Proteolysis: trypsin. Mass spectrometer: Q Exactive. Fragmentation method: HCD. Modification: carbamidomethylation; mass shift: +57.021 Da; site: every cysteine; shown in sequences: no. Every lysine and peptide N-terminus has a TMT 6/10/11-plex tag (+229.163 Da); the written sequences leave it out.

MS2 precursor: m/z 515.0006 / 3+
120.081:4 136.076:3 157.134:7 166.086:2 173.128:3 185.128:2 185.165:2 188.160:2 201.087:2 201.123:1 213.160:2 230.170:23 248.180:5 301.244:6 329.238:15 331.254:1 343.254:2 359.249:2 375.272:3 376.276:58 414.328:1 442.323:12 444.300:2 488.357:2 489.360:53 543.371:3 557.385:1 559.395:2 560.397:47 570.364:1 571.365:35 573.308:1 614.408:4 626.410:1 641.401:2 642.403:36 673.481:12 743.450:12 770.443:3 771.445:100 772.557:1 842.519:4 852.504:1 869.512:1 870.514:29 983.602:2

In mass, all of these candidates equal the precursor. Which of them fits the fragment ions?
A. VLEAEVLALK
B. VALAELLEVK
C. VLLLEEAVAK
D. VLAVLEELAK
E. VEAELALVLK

Select A (VLEAEVLALK). Series b and y, matched ions: 12 for A, 2 for B, 3 for C, 5 for D and 6 for E.

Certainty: 99%
Peak annotations: {"157.134": "internal LA-CO", "185.128": "internal LA", "185.165": "internal VL-CO", "201.087": "internal EA", "213.160": "internal VL", "230.170": "intact tag", "301.244": "a1", "329.238": "b1", "359.249": "y1-NH3", "376.276": "y1", "414.328": "a2", "442.323": "b2", "489.360": "y2", "543.371": "a3", "560.397": "y3", "571.365": "b3", "614.408": "a4", "642.403": "b4", "673.481": "y4", "743.450": "a5", "771.445": "b5", "772.557": "y5", "842.519": "a6", "852.504": "b6-H2O", "870.514": "b6", "983.602": "b7"}